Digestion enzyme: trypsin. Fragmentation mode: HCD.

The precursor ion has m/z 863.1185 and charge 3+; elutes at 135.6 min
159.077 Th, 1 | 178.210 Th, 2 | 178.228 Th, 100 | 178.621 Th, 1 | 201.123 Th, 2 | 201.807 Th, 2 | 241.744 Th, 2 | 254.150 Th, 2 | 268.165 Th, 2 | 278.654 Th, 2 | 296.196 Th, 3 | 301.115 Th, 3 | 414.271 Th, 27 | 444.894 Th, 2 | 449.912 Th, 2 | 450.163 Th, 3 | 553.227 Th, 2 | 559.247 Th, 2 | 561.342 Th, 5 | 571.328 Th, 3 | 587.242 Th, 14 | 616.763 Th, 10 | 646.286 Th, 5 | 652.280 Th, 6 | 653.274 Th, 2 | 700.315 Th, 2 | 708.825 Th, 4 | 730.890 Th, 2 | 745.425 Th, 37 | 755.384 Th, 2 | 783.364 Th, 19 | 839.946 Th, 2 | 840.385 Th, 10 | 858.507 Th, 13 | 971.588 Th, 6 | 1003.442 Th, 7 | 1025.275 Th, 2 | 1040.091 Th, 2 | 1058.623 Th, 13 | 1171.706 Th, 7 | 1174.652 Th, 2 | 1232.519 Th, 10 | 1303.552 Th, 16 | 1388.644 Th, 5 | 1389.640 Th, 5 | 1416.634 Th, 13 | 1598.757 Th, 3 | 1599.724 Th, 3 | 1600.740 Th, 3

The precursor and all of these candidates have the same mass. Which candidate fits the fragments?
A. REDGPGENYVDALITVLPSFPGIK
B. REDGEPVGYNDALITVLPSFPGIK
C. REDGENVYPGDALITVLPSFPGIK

REDGEPVGYNDALITVLPSFPGIK (B).

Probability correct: 99%
Fragment ions:
201.12: int(TV)
254.15: int(PVG)
268.17: int(PGI)
301.12: int(NDA)
414.27: y4
450.16: int(GYND)
559.25: b10^2
561.34: y5
587.24: b5
616.76: b11^2
646.29: int(PVGYND)
652.28: b12^2
700.32: b13-NH3^2
708.83: b13^2
745.43: y7
783.36: b7
840.39: b8
858.51: y8
1003.44: b9
1058.62: y10
1171.71: y11
1232.52: b11
1303.55: b12
1388.64: a13
1389.64: a13+i
1416.63: b13